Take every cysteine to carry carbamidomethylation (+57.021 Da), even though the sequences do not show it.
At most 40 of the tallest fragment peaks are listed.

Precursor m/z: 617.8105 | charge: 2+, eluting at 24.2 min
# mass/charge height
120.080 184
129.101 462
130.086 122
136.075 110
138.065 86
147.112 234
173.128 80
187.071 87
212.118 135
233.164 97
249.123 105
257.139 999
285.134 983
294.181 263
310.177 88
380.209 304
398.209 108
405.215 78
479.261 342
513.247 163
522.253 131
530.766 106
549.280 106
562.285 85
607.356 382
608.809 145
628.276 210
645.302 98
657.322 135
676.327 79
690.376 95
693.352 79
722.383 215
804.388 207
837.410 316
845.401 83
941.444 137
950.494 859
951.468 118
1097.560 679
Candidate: HFLDDKGQFK [highly likely, 90%]
Modified residues: none; Formula: C57H83N15O16; Calculated mass: 1233.6142 Da; Bond coverage: 8 of 9; Residues whose order the peaks leave open: G7-Q8
Annotated peaks: y1 at 147.112 | y2 at 294.181 | y4 at 479.261 | y5 at 607.356 | y6 at 722.383 | y7 at 837.410 | y8 at 950.494 | y9 at 1097.560 | y9^2 at 549.280 | b2 at 285.134 | b4 at 513.247 | b5 at 628.276 | b8 at 941.444 | y1-H2O at 129.101 | y1-NH3 at 130.086 | y3-NH3 at 405.215 | b3-H2O at 380.209 | a2 at 257.139 | parent-H2O^2 at 608.809 | F immonium at 120.080

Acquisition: Organism of origin: Mus musculus. The study asks how amino acids regulate ammonia removal and shows that SIRT4 removes lysine carbamylation from ornithine transcarbamylase (OTC K307) to inactivate it. These two runs are carbamyl-lysine-enriched peptide analyses of mouse liver, used to screen for carbamylated proteins. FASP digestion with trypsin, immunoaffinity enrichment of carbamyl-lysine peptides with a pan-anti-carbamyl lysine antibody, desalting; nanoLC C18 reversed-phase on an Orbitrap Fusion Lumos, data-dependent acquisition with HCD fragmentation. Recorded for this sample: material: liver; extract: carbamyl-lysine peptide immunoenrichment. Proteins were proteolysed with trypsin. The measurements used Orbitrap Fusion Lumos as the mass spectrometer and HCD for fragmentation.